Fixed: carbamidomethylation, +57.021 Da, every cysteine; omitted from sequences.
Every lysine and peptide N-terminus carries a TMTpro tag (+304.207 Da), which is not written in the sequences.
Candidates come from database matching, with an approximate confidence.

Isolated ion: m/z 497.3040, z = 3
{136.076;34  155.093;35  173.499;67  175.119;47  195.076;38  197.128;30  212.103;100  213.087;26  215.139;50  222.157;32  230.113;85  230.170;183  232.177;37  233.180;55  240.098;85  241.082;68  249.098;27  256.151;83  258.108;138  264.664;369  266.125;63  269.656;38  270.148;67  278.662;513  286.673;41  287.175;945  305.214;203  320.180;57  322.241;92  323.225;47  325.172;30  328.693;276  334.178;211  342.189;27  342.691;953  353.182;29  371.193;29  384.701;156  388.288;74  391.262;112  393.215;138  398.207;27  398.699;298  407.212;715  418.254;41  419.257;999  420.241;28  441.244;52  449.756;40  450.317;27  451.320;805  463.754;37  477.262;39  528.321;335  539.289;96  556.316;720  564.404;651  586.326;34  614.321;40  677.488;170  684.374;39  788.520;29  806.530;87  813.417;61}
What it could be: {"NHQEILK": "99%"}
Molecular formula: C54[13C]14H114N14[15N]4O18
Intensity explained: 69%
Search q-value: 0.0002
Neutral mass: 1488.890 Da
Assigned peaks: 230.113 internal QE-CO; 240.098 internal QE-H2O; 258.108 internal QE; 266.125 internal HQ; 269.656 b2-H2O^2; 270.148 b2-NH3^2; 278.662 b2^2; 305.214 whole tag; 334.178 b3-NH3^2; 342.691 b3^2; 353.182 internal QEI-H2O; 371.193 internal QEI; 391.262 a1; 398.207 b4-H2O^2; 398.699 b4-NH3^2; 407.212 b4^2; 419.257 b1; 451.320 y1; 463.754 b5^2; 528.321 a2; 539.289 b2-NH3; 556.316 b2; 564.404 y2; 677.488 y3; 684.374 b3; 788.520 y4-H2O; 806.530 y4; 813.417 b4

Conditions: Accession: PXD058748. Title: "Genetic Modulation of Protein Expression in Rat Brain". Sample source (organism): Rattus norvegicus. Sample conditions: material: whole brain. The digestion used trypsin. Which instrument and fragmentation? Orbitrap Fusion and HCD.